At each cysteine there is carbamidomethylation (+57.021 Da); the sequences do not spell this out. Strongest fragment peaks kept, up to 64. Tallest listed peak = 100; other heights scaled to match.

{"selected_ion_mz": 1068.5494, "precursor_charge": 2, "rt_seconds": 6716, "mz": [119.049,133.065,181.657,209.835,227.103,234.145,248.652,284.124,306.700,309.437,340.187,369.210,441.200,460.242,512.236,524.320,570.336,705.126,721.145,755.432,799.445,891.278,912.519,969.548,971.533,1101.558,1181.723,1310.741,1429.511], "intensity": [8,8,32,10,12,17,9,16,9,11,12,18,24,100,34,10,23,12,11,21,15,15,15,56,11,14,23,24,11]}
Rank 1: APDIDPLEALMTNPVVPESK
Certainty: 90%
Modified residues: none; Chemical formula: C94H154N22O32S; Calculated monoisotopic mass: 2135.0820 Da; Cleavages seen: 6 of 19; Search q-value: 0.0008; From protein: Serine/threonine-protein kinase PknG (pknG, P9WI73); Position in protein: 84-103; Taxon: Mycobacterium tuberculosis; Neutral mass: 2135.084 Da; Order not fixed by the main ion series: A1-D3, I4-D5, P6-L10, M11-N13, P14-V16, P17-E18, S19-K20
Peak labels:
ion	m/z
y2	234.145
b3	284.124
int PLE	340.187
int PDID	441.200
y4	460.242
b5	512.236
y7	755.432
y10	1101.558

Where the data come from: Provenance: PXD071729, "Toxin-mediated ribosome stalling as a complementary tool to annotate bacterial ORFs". The sample derives from Mycobacterium tuberculosis H37Rv. Digestion was done with trypsin. Analysis was carried out on Orbitrap Eclipse.